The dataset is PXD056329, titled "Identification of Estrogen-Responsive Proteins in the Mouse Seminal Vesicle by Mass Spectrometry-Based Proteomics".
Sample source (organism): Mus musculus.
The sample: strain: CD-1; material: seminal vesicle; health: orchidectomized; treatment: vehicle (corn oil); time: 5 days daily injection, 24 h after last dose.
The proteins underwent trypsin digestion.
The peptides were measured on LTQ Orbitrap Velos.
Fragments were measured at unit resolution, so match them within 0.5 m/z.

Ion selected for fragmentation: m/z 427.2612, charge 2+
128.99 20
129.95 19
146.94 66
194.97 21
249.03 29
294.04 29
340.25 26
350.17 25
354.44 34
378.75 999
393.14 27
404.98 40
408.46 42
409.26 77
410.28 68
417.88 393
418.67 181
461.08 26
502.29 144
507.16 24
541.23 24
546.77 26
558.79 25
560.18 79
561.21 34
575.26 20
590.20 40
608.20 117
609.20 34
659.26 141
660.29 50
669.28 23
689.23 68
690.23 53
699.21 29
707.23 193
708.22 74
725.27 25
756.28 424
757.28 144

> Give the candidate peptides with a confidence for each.
1. PPVVNTVK: 99%

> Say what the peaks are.
146.94 y1, 461.08 y4, 560.18 y5, 659.26 y6, 756.28 y7, 378.75 y7(2+), 194.97 b2, 294.04 b3, 393.14 b4, 507.16 b5, 608.20 b6, 707.23 b7, 128.99 y1-H2O, 590.20 b6-H2O, 689.23 b7-H2O, 417.88 precursor-H2O(2+), 561.21 y5 isotope, 609.20 b6 isotope, 660.29 y6 isotope, 708.22 b7 isotope, 757.28 y7 isotope

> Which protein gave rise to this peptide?
Carboxylesterase 1D (Ces1d, Q8VCT4), residues 23 to 30.